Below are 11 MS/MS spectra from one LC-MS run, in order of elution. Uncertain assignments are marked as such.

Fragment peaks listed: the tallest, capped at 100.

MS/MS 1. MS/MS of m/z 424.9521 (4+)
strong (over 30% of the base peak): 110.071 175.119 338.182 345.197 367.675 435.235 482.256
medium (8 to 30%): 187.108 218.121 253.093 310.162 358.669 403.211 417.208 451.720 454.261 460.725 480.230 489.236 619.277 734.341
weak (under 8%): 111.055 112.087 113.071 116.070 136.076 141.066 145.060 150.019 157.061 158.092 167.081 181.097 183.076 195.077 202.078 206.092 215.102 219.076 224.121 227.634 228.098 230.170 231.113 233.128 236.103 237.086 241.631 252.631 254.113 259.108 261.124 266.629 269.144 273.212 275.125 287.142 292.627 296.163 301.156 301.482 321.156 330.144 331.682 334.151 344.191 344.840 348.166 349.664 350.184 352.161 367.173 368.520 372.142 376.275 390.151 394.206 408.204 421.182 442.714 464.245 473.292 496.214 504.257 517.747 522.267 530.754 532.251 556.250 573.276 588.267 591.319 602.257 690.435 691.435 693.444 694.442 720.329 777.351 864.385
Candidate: [TMT6plex]-DHHDVSGTD[Dehydrated]SPYR
Conf.: 60%
Not ruled out: [TMT6plex]-DHHDVSGT[Dehydrated]DSPYR, 20%; [TMT6plex]-DHHDVSGTDS[Dehydrated]PYR, 5%
Same sequence; the site is what is uncertain.
Assignments (first sequence): 367.675 = b4++, 110.071 = imm(H), 338.182 = y2, 482.256 = b2, 345.197 = b1, 175.119 = y1, 435.235 = y3, 358.669 = b4-H2O++, 619.277 = y5, 451.720 = b6-H2O++, 417.208 = b5++, 454.261 = a2, 480.230 = b7-H2O++, 218.121 = y3++, 310.162 = b3++, 489.236 = b7++, 253.093 = internal-HD, 187.108 = internal-VS, 734.341 = b4, 460.725 = b6++, 321.156 = y2-NH3, 136.076 = imm(Y), 464.245 = b2-H2O, 522.267 = y4, 158.092 = y1-NH3, 230.170 = tag ion, 408.204 = b5-H2O++, 530.754 = b8-H2O++, 233.128 = internal-PY-CO, 864.385 = y8, 588.267 = b9++, 390.151 = internal-HHD, 777.351 = y7, 275.125 = internal-HH, 352.161 = internal-HDV, 591.319 = a3, 720.329 = y6, 215.102 = internal-DV, 301.156 = b3-H2O++, 504.257 = y4-H2O, 112.087 = imm(R-NH3), 602.257 = y5-NH3, 261.124 = internal-PY, 252.631 = y4-H2O++, 145.060 = internal-SG, 241.631 = b2++

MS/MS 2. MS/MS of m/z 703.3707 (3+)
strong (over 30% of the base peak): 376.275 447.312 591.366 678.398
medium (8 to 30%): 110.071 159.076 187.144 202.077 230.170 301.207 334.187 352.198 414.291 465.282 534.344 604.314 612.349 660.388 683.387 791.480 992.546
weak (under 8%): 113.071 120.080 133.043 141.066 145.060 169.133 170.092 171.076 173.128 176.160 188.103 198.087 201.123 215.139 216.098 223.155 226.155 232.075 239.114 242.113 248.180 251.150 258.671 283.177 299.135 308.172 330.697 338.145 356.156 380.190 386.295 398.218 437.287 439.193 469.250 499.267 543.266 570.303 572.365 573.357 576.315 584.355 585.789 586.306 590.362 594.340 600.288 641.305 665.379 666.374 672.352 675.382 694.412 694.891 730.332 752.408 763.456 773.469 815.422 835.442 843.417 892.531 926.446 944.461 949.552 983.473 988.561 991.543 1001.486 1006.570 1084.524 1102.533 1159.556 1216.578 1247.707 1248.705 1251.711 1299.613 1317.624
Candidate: ITHLFAC[Carbamidomethyl]TGTGGTLSGSAK[TMT6plex]
Conf.: 99%
Share of listed intensity explained: 77% | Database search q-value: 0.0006
Assignments: 678.398 = y5, 591.366 = y4, 376.275 = y1, 447.312 = y2, 352.198 = b3, 534.344 = y3, 230.170 = tag ion, 110.071 = imm(H), 465.282 = b4, 791.480 = y6, 683.387 = b6, 612.349 = b5, 660.388 = y5-H2O, 159.076 = internal-TG, 334.187 = b3-H2O, 187.144 = a2, 843.417 = b7, 198.087 = internal-GTG-H2O, 251.150 = internal-HL, 216.098 = internal-GTG, 1299.613 = b13-H2O, 133.043 = imm(C(cam)), 120.080 = imm(F), 437.287 = a4, 1001.486 = b9, 944.461 = b8, 239.114 = internal-TH, 573.357 = y4-H2O, 1102.533 = b10, 145.060 = internal-SG, 223.155 = internal-HL-CO, 1084.524 = b10-H2O, 141.066 = internal-TG-H2O, 584.355 = a5, 201.123 = internal-LS, 892.531 = y7, 1216.578 = b12, 215.139 = b2, 173.128 = internal-LS-CO, 1006.570 = y9, 586.306 = y16+++, 330.697 = y5-H2O++, 499.267 = internal-THLF, 1159.556 = b11, 983.473 = b9-H2O, 773.469 = y6-H2O, 926.446 = b8-H2O, 1317.624 = b13, 258.671 = y3-H2O++, 949.552 = y8, 815.422 = a7, 398.218 = internal-HLF, 988.561 = y9-H2O, 665.379 = b6-H2O, 594.340 = b5-H2O, 232.075 = internal-AC[Carbamidomethyl]

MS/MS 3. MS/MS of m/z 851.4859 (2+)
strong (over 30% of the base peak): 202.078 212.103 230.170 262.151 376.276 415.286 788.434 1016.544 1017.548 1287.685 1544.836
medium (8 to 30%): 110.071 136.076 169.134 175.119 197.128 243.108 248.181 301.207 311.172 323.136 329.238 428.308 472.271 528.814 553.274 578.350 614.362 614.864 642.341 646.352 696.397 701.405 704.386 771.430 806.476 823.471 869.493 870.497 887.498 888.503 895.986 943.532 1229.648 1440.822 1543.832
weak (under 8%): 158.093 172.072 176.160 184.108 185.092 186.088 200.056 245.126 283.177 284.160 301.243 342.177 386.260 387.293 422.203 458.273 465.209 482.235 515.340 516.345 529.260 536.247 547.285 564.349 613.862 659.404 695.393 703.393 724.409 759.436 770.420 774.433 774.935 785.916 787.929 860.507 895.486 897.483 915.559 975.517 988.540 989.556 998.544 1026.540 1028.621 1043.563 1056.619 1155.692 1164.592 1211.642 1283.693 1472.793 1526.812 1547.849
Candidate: GK[TMT6plex]PFFHIVVADSR
Conf.: 99%
Share of listed intensity explained: 34% | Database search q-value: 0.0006
Assignments: 262.151 = y2, 230.170 = tag ion, 1287.685 = y11, 415.286 = b2, 110.071 = imm(H), 1440.822 = b11, 472.271 = b6++, 528.814 = b7++, 175.119 = y1, 943.532 = b6, 646.352 = y6, 578.350 = b8++, 642.341 = internal-PFFHI, 806.476 = b5, 1155.692 = b8, 1026.540 = y9-NH3, 659.404 = b4, 529.260 = internal-PFFH, 245.126 = y2-NH3, 759.436 = y7, 387.293 = a2, 547.285 = y5, 1028.621 = a7, 1056.619 = b7, 1043.563 = y9, 158.093 = y1-NH3

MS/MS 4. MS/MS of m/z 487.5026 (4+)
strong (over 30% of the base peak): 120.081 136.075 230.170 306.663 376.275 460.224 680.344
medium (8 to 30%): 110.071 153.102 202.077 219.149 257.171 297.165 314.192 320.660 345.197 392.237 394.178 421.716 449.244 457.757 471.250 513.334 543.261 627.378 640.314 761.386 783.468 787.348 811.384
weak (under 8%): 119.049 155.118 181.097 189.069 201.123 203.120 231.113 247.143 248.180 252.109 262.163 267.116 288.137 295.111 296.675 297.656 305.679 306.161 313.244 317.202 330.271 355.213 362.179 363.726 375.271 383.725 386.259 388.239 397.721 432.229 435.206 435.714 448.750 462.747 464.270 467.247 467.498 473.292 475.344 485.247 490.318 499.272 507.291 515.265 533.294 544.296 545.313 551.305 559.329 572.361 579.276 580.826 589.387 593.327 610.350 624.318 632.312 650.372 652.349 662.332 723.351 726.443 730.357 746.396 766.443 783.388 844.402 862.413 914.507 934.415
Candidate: [TMT6plex]-DDT[Dehydrated]PM[Oxidation]FVMGVNHK[TMT6plex]
Conf.: 90%
Share of listed intensity explained: 52% | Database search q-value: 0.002
Assignments: 376.275 = y1, 120.081 = imm(F), 230.170 = tag ion, 460.224 = b2, 543.261 = b3, 513.334 = y2, 457.757 = y6++, 627.378 = y3, 110.071 = imm(H), 640.314 = b4, 257.171 = y2++, 392.237 = y5++, 394.178 = internal-M[Oxidation]FV, 314.192 = y3++, 153.102 = internal-T[Dehydrated]P-CO, 219.149 = internal-FV-CO, 787.348 = b5, 783.468 = y5, 449.244 = y6-NH3++, 345.197 = b1, 507.291 = y7++, 288.137 = internal-VMG, 580.826 = y8++, 914.507 = y6, 515.265 = a3, 723.351 = b5-CH4SO, 247.143 = internal-FV, 305.679 = y3-NH3++, 432.229 = a2, 189.069 = internal-MG, 383.725 = y5-NH3++, 610.350 = y3-NH3, 317.202 = a1, 355.213 = y4-NH3++, 363.726 = y4++, 267.116 = internal-M[Oxidation]F-CO, 766.443 = y5-NH3, 726.443 = y4, 934.415 = b6, 252.109 = internal-NH, 295.111 = internal-M[Oxidation]F, 435.206 = internal-FVMG, 181.097 = internal-T[Dehydrated]P

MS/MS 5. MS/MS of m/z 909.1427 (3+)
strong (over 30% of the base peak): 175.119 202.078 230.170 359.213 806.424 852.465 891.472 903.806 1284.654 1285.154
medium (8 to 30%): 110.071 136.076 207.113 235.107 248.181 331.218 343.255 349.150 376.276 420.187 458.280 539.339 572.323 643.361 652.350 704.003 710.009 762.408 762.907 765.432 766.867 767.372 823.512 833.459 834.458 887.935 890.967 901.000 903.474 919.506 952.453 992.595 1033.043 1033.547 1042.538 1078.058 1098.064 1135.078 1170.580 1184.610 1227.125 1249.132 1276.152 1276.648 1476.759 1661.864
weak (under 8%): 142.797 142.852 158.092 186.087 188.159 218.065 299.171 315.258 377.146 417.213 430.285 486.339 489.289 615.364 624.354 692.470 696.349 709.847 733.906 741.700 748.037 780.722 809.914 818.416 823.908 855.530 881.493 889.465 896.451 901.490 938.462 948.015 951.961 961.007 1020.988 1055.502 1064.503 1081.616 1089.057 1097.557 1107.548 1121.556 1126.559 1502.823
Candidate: unassigned

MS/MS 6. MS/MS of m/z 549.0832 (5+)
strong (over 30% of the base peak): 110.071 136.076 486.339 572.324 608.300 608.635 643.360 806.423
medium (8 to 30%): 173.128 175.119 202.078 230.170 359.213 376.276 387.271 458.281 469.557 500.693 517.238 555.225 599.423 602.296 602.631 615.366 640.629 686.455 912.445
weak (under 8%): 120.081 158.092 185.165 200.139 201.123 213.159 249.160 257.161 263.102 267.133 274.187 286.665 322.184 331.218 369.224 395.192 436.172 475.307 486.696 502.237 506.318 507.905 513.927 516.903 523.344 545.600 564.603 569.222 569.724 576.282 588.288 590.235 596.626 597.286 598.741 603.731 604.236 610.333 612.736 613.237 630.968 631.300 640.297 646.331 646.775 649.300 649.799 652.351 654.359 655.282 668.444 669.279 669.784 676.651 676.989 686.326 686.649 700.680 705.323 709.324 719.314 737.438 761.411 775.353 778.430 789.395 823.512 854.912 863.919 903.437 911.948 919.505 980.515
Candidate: [TMT6plex]-EVNAYIPGEGHNLQEHSIVLVR + a calcium ion in place of two protons (+37.947 Da) (site open)
Conf.: 90%
Assignments: 136.076 = imm(Y), 643.360 = b4, 608.635 = y16+++ isotope, 110.071 = imm(H), 486.339 = y4, 572.324 = b3, 806.423 = b5, 608.300 = y16+++, 175.119 = y1, 387.271 = y3, 686.455 = y6, 458.281 = b2, 359.213 = b1, 599.423 = y5, 173.128 = internal-SI-CO, 230.170 = tag ion, 615.366 = a4, 274.187 = y2, 823.512 = y7, 789.395 = b5-NH3, 213.159 = internal-IV, 185.165 = internal-IV-CO, 778.430 = a5, 257.161 = y2-NH3, 201.123 = internal-SI, 903.437 = y16-NH3++, 911.948 = y16++, 158.092 = y1-NH3, 919.505 = b6, 854.912 = y15-NH3++, 668.444 = y6-H2O, 331.218 = a1

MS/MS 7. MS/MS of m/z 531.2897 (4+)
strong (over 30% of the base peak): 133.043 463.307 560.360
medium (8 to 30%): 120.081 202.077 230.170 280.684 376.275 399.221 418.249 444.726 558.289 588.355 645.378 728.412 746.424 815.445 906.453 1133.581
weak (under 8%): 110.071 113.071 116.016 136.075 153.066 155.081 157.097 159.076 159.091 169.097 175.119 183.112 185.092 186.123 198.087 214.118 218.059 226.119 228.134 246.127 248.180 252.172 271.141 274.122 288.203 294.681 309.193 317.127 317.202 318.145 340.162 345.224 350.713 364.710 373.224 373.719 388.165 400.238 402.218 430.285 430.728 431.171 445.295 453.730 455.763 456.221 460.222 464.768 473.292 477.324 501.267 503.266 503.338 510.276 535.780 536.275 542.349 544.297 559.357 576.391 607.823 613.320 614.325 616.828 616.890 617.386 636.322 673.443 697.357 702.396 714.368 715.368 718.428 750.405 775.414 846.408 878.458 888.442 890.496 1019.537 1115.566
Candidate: [TMT6plex]-STLGGTC[Carbamidomethyl]LNVGC[Carbamidomethyl]IPSK[TMT6plex]
Conf.: 99%
Share of listed intensity explained: 64% | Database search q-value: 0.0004
Assignments: 560.360 = y3, 133.043 = imm(C(cam)), 463.307 = y2, 280.684 = y3++, 376.275 = y1, 906.453 = b7, 645.378 = b5, 418.249 = b2, 746.424 = b6, 230.170 = tag ion, 588.355 = b4, 728.412 = b6-H2O, 1133.581 = b9, 214.118 = internal-NV, 542.349 = y3-H2O, 186.123 = internal-NV-CO, 1019.537 = b8, 228.134 = internal-LN, 218.059 = internal-GC[Carbamidomethyl], 246.127 = internal-C[Carbamidomethyl]L-CO, 388.165 = internal-C[Carbamidomethyl]LN, 673.443 = y4, 503.338 = a3, 888.442 = b7-H2O, 890.496 = y6, 718.428 = a6, 317.127 = internal-VGC[Carbamidomethyl], 157.097 = internal-VG, 878.458 = a7, 445.295 = y2-H2O, 159.076 = internal-GT, 274.122 = internal-C[Carbamidomethyl]L, 317.202 = b1, 431.171 = internal-NVGC[Carbamidomethyl], 1115.566 = b9-H2O, 400.238 = b2-H2O, 271.141 = internal-NVG, 185.092 = internal-PS

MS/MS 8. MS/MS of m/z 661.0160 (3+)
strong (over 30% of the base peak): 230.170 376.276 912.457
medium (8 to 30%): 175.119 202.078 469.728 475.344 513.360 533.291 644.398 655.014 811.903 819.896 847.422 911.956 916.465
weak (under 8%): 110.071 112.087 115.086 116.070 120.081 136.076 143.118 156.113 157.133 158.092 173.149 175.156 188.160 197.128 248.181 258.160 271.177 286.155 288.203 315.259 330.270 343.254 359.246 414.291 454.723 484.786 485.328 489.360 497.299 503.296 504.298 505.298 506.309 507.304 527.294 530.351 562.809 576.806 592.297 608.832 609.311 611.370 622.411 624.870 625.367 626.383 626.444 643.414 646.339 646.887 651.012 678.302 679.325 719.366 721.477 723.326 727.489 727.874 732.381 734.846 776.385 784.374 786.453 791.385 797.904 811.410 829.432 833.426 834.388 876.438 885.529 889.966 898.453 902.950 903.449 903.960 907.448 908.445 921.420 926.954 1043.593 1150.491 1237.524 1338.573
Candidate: [TMT6plex]-IAVLTSGGDSPGMNAALR with a sodium ion in place of a proton (+21.982 Da) (unlocalised)
Conf.: 90%
Assignments: 230.170 = tag ion, 175.119 = y1, 916.465 = y9, 819.896 = y17++, 513.360 = b3, 655.014 = precursor-H2O+++, 343.254 = b1, 829.432 = y8, 414.291 = b2, 626.444 = b4, 315.259 = a1, 734.846 = y15++, 784.374 = y16++, 158.092 = y1-NH3, 1237.524 = y13-NH3, 727.489 = b5, 112.087 = imm(R-NH3), 271.177 = y2-NH3, 678.302 = y14++, 527.294 = y5-NH3, 1150.491 = y12-NH3, 898.453 = y9-H2O, 1338.573 = y14-NH3, 732.381 = y7, 288.203 = y2

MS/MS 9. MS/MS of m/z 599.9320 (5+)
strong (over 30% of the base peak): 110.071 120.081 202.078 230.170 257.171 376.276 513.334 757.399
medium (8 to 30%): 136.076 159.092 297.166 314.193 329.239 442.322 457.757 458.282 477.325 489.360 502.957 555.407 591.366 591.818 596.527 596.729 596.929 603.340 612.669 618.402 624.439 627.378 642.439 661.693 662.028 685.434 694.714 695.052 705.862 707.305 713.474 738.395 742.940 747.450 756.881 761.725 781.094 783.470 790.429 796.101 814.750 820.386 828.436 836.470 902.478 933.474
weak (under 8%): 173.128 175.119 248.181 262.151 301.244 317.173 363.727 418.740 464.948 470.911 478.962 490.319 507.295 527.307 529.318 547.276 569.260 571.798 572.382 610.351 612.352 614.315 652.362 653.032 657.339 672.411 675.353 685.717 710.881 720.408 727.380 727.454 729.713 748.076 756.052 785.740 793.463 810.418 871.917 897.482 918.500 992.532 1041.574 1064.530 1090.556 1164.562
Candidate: not identified

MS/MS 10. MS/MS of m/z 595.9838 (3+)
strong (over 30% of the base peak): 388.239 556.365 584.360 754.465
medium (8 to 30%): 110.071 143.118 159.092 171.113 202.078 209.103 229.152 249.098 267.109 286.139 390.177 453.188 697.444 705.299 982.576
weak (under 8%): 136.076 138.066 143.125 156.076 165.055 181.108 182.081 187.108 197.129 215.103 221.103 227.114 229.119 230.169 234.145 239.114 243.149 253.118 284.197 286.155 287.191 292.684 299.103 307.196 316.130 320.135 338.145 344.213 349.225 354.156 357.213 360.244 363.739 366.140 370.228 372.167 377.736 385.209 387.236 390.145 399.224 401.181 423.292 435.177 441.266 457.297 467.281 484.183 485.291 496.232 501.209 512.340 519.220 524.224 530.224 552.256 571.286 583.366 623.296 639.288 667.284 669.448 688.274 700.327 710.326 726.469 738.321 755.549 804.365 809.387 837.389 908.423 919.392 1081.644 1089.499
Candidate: [TMT6plex]-GTPVLGLDVWEHAY
Conf.: 99%
Share of listed intensity explained: 81% | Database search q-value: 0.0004
Assignments: 584.360 = b4, 388.239 = b2, 754.465 = b6, 556.365 = a4, 110.071 = imm(H), 390.177 = y3, 697.444 = b5, 209.103 = internal-HA, 143.118 = internal-LG-CO, 159.092 = imm(W), 171.113 = internal-LG, 267.109 = internal-EH, 453.188 = internal-WEH, 705.299 = y5, 286.139 = internal-GLD, 982.576 = b8, 249.098 = internal-EH-H2O, 919.392 = y7, 360.244 = a2, 187.108 = internal-DV-CO, 519.220 = y4, 338.145 = internal-EHA, 669.448 = a5, 524.224 = internal-WEHA, 370.228 = b2-H2O, 181.108 = internal-HA-CO, 399.224 = internal-LGLD, 501.209 = y4-H2O, 287.191 = b1, 229.119 = internal-LD, 804.365 = y6, 182.081 = y1, 1089.499 = y9, 320.135 = internal-EHA-H2O, 485.291 = b3, 467.281 = b3-H2O, 316.130 = internal-WE, 372.167 = y3-H2O, 530.224 = internal-DVWE, 136.076 = imm(Y), 401.181 = internal-DVW, 230.169 = tag ion, 435.177 = internal-WEH-H2O, 552.256 = internal-VWEH, 239.114 = internal-EH-CO, 385.209 = internal-GLDV, 253.118 = y2, 457.297 = a3, 215.103 = internal-DV, 286.155 = internal-VW, 726.469 = a6, 1081.644 = b9, 284.197 = internal-LGL, 197.129 = internal-PV

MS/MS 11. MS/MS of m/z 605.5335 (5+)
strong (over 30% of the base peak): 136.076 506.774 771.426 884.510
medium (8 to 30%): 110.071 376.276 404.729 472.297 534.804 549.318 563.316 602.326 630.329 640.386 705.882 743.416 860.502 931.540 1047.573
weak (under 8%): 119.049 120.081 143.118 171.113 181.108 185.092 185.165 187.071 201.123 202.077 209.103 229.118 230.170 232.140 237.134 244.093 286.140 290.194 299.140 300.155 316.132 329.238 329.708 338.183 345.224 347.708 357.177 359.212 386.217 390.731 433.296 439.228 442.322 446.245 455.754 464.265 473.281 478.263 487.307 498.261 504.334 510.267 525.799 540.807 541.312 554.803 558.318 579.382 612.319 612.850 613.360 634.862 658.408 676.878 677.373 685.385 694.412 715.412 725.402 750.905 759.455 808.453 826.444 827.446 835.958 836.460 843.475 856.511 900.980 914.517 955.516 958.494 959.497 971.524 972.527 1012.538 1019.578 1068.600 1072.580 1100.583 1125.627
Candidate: [TMT6plex]-VIHDNFGIVEGLMTTVHATTAT[Dehydrated]QK[TMT6plex]
Conf.: 80%
Not ruled out: [TMT6plex]-VIHDNFGIVEGLMTTVHATT[Dehydrated]ATQK[TMT6plex], 5%
Same sequence; the site is what is uncertain.
Assignments (first sequence): 506.774 = b7++, 563.316 = b8++, 110.071 = imm(H), 404.729 = b5++, 705.882 = b11++, 860.502 = y6, 376.276 = y1, 931.540 = y7, 534.804 = y8++, 612.850 = b9++, 347.708 = b4++, 759.455 = y5, 442.322 = b2, 658.408 = y4, 478.263 = b6++, 230.170 = tag ion, 1068.600 = y8, 498.261 = b7-NH3++, 677.373 = b10++, 120.081 = imm(F), 286.140 = internal-VEG, 685.385 = y11++, 487.307 = y2-NH3, 290.194 = b3++, 750.905 = y12++, 843.475 = y6-NH3, 579.382 = b3, 1012.538 = b7, 836.460 = y14++ isotope, 525.799 = y8-H2O++, 1125.627 = b8, 827.446 = y14-NH3++, 634.862 = y10++, 694.412 = b4, 329.238 = b1, 835.958 = y14++, 504.334 = y2, 554.803 = b8-NH3++, 329.708 = y4++, 338.183 = internal-TVH, 914.517 = y7-NH3, 439.228 = internal-TTVH, 808.453 = b5, 300.155 = internal-EGL, 676.878 = y11-NH3++, 955.516 = b6, 357.177 = internal-TTAT[Dehydrated]

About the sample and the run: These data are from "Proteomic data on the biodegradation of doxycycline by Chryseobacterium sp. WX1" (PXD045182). The sample is from Chryseobacterium sp. P567. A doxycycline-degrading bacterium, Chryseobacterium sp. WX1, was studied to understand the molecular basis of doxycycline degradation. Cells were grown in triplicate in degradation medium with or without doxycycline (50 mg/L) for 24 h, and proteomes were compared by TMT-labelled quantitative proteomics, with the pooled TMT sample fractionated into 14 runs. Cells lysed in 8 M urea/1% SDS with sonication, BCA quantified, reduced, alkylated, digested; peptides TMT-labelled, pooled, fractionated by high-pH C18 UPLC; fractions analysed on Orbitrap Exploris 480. For digestion, trypsin was used. Which instrument and fragmentation? Orbitrap Exploris 480 and HCD.